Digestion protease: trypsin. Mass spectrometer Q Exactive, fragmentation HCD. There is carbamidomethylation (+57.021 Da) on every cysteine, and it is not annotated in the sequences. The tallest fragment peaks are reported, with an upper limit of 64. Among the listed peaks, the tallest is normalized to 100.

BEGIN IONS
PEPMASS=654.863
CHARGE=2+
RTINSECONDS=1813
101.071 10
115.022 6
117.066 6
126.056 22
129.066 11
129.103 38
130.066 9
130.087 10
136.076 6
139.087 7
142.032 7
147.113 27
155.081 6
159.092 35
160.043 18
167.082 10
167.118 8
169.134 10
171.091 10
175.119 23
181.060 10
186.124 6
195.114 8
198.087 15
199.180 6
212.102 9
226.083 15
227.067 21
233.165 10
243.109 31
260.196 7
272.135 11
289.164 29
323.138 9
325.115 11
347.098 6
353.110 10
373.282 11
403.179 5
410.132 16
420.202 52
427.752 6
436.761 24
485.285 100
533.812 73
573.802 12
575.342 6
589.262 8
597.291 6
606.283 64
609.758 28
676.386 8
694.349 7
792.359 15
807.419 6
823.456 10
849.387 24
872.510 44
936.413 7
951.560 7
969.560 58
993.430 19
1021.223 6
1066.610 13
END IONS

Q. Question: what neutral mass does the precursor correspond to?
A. Mass (neutral) 1307.711 Da, computed as (m/z − 1.00728) × 2.

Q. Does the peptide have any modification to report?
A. The answer is no.

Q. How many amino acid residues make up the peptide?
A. Peptide length = 13 residues.

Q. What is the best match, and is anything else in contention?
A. {"AGNPPPVTSDLLK": "high"}

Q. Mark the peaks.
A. 485.285 = y(9)²⁺, 533.812 = y(10)²⁺, 969.560 = y(9), 872.510 = y(8), 129.103 = y(1)-H2O, 243.109 = b(3), 147.113 = y(1), 436.761 = y(8)²⁺, 226.083 = b(3)-NH3, 1066.610 = y(10), 129.066 = b(2), 373.282 = y(3), 101.071 = a(2), 130.087 = y(1)-NH3, 323.138 = b(4)-NH3, 212.102 = internal-NP, 167.118 = internal-PP-CO, 195.114 = internal-PP, 676.386 = y(6), 260.196 = y(2), 951.560 = y(9)-H2O, 597.291 = internal-PPVTSD, 575.342 = y(5), 427.752 = y(8)-H2O²⁺

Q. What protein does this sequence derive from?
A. Sulfhydryl oxidase (LOC106584316, A0A1S3PBL0), residues 282 to 294.

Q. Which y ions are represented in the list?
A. y1, y2, y3, y5, y6, y8, y9 and y10.

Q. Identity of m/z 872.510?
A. At m/z 872.510: y(8), corresponding to the last 8 residues (PVTSDLLK), charge 1+.